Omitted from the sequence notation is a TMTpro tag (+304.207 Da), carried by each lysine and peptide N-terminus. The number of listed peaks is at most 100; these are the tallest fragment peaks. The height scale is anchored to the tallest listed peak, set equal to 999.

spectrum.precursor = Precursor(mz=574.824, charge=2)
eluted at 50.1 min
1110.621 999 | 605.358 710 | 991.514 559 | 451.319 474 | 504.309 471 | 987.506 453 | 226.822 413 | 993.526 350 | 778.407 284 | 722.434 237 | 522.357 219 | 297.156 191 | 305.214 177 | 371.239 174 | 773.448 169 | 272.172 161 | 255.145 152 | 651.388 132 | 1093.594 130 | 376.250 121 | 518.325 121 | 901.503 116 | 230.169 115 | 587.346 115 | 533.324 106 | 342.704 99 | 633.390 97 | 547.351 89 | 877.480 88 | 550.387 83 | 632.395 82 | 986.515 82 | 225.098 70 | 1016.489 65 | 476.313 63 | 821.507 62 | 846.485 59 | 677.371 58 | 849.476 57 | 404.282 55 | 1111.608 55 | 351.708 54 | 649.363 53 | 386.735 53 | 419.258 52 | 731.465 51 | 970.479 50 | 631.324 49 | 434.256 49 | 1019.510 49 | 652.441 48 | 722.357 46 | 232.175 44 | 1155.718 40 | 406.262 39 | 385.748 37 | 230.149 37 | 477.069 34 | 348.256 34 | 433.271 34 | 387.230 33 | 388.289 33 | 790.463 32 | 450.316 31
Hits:
1. NVMQ(+0.98)VPR (prob. 55%)
2. other (prob. 45%)
Neutral mass: 1147.633 Da
Labelled peaks:
- 255.145: y2-NH3
- 272.172: y2
- 305.214: tag ion
- 371.239: y3
- 419.258: b1
- 518.325: b2
- 631.324: y5
- 649.363: b3
- 778.407: b4
- 849.476: a5
- 877.480: b5

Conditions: The digest was prepared with trypsin. Data were collected on Orbitrap Fusion Lumos.